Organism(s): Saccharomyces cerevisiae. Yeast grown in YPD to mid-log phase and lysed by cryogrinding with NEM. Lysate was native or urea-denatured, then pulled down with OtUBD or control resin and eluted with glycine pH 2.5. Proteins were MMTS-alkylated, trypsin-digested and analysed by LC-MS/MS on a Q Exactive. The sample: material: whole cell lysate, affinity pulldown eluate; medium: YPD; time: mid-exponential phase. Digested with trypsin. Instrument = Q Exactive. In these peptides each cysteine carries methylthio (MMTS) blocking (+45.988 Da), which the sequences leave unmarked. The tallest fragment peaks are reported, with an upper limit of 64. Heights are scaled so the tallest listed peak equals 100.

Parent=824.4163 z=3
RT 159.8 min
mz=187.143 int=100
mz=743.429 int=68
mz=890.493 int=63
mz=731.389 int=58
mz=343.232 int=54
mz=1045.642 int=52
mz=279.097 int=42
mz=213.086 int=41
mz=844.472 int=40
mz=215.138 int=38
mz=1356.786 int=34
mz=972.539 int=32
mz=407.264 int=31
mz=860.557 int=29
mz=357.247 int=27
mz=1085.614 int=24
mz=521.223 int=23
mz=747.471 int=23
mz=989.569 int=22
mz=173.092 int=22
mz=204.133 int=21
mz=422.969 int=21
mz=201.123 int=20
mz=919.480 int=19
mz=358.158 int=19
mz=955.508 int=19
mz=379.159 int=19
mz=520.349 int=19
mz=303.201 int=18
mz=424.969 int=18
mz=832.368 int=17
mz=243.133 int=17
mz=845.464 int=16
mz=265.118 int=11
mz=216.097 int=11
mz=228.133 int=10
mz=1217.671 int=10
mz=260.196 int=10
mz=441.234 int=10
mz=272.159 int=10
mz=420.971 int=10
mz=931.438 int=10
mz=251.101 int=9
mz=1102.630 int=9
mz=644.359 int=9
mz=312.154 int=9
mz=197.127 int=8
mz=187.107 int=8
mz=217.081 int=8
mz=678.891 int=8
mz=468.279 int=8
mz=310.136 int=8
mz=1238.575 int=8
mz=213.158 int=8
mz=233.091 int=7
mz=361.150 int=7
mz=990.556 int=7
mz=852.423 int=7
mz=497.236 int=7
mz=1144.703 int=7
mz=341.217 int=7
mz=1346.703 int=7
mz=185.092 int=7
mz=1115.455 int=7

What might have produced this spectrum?
1. YDIEYDTNTPDVGQLNLLFIK, 0.99

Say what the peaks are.
1045.642,y9
279.097,b2
1356.786,y12
407.264,y3
860.557,y7
521.223,b4
747.471,y6
204.133,y3²⁺
358.158,int DIE
520.349,y4
260.196,y2
251.101,a2
312.154,int PDV
678.891,y12²⁺
497.236,int PDVGQ
1144.703,y10
341.217,int LNL
1115.455,b9